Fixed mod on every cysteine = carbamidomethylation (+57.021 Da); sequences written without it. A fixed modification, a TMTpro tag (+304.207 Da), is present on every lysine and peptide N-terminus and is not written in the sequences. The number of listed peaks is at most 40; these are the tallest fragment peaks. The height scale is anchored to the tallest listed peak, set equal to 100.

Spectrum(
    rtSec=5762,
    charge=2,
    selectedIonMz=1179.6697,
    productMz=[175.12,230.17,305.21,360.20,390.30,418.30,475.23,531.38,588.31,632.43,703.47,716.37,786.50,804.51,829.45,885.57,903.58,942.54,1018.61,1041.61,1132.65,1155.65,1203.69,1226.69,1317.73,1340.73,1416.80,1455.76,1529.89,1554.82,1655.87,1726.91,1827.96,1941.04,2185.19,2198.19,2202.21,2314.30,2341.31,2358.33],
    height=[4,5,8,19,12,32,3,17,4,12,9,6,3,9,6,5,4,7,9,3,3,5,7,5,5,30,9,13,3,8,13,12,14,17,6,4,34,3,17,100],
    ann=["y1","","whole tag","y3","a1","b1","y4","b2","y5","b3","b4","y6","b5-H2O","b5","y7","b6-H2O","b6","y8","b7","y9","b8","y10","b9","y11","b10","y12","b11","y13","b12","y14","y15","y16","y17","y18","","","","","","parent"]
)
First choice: ILTATVDNANVLLQIDNAR
P(correct): 99%
Other candidates: none found
Modifications: only the fixed ones
Elemental formula: C96[13C]7H177N27[15N]2O33
Theoretical neutral mass: 2357.3239 Da
Mass error: +0.4 ppm
Share of listed intensity explained: 86%
Cleavages seen: 17 of 18
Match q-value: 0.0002
Precursor neutral mass: 2357.325 Da
Order not fixed by the main ion series: N17-A18

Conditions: The sample was obtained from Rattus norvegicus. Sample details: material: hippocampus; time: aged (70 weeks old at start); tmt mix: ethanol gavage and water gavage rats; fraction: 11. The protein sample was treated with trypsin for digestion. Spectra from Q Exactive HF.